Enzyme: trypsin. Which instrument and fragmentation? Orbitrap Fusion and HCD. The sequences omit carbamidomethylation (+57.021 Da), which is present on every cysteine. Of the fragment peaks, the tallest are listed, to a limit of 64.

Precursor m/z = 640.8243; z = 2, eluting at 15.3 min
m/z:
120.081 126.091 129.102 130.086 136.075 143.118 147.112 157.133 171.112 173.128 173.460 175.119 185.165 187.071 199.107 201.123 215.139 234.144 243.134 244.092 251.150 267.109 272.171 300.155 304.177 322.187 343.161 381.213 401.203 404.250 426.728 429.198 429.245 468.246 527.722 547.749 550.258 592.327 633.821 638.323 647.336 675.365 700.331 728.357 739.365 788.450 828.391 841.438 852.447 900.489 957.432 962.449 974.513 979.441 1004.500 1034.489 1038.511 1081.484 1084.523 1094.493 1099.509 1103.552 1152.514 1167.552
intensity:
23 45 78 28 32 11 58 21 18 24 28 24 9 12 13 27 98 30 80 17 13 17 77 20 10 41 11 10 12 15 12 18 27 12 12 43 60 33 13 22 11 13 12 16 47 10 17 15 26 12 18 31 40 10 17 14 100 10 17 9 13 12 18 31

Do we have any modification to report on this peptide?
Yes. Modification list: oxidation on M6.

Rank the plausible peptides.
IEGEIM[Oxidation]STGTVK (99%)

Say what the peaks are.
129.102: y1-18
130.086: y1-17
147.112: y1
215.139: a2
243.134: b2
300.155: b3
401.203: a4
404.250: y4
426.728: y8^2
429.198: b4
592.327: y6
675.365: y7-64
739.365: y7
788.450: y8-64
852.447: y8
974.513: y10-64
1038.511: y10
1103.552: y11-64
1167.552: y11

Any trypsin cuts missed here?
None.

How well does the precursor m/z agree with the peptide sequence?
Expected m/z 640.8238; deviation +0.8 ppm.